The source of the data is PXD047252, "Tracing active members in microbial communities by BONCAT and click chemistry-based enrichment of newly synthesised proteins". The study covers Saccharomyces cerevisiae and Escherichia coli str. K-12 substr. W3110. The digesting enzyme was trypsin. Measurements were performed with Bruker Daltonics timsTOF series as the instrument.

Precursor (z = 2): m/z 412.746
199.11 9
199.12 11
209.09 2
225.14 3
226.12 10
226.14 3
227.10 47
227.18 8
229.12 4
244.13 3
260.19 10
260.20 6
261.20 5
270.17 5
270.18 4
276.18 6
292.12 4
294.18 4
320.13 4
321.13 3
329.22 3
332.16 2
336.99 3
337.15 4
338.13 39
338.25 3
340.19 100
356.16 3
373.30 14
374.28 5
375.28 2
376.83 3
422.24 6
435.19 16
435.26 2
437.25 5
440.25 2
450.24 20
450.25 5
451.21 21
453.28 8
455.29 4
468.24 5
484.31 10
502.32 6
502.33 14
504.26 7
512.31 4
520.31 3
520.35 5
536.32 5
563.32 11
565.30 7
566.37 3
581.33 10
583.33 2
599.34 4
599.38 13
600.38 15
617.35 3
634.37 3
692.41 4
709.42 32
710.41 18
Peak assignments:
- y2, 260.19
- y4, 502.33
- y5, 599.38
- b2, 226.12
- b5, 565.30
- y4-H2O, 484.31
- y6-H2O, 709.42
- y6-NH3, 710.41
- b2-NH3, 209.09
- b4-NH3, 435.19
- int(PEL), 340.19
Best hit: PQPELLK 0.70